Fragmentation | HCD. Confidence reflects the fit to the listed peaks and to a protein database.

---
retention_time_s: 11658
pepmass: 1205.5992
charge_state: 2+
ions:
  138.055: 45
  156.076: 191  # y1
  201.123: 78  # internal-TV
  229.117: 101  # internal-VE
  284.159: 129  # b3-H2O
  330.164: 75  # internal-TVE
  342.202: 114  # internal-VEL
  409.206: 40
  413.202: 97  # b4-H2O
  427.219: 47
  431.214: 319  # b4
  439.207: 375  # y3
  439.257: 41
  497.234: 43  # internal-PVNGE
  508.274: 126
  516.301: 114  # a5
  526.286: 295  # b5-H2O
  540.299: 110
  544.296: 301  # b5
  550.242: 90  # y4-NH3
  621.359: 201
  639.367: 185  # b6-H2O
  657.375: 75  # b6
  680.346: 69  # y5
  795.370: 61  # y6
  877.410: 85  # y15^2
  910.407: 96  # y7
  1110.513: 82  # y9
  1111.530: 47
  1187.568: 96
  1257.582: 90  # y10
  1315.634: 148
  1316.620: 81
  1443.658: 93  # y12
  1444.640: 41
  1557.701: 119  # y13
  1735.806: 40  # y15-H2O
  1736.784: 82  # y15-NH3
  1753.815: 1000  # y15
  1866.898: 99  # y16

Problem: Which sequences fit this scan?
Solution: TTVELLPVNGEFSLDDLQPWH
Confidence: almost certain

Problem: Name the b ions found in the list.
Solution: b4, b5 and b6.

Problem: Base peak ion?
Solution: It is y15 at m/z 1753.815: the last 15 residues (PVNGEFSLDDLQPWH), charge 1+.